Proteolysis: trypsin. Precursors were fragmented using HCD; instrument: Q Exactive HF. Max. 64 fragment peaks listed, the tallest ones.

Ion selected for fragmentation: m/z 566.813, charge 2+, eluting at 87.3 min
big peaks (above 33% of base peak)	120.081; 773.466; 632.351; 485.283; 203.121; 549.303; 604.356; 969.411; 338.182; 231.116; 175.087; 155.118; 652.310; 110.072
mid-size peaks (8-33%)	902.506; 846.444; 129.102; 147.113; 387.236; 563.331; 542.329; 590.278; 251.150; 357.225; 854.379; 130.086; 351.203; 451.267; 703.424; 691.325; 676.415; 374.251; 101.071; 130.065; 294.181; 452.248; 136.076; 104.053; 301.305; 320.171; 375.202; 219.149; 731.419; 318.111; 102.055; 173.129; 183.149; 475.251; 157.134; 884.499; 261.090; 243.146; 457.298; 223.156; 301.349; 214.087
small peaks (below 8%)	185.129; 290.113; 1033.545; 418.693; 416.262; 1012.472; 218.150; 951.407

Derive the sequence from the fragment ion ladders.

Neutral precursor mass: 1131.611 Da, from m/z 566.813 at charge 2+.

For the y series, read from the C-terminus and start from water plus a proton (19.018):
y 416.262: +397.244 = a gap that this step does not resolve
y 563.331: +147.069 = F
y 676.415: +113.084 = L/I
y 773.466: +97.051 = P
y 902.506: +129.040 = E
y 1033.545: +131.039 = M
From the end of the y ladder to the whole peptide (MH+): 99.07 = V

Together the steps give VMEPLF[397.244 Da], with each open stretch written as its mass. L stands for leucine or isoleucine, which have the same mass.

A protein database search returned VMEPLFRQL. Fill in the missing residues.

397.244 Da is RQL, whose residues add up to 397.244.
Peptide mass: 1131.611 Da (calculated).

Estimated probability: 0.99
Matched peaks: 416.26 y3, 563.33 y4, 676.42 y5, 773.47 y6, 387.24 y6^2, 902.51 y7, 1033.55 y8, 231.12 b2, 884.50 y7-18, 203.12 a2, 101.07 imm. Q, 102.06 imm. E, 104.05 imm. M, 120.08 imm. F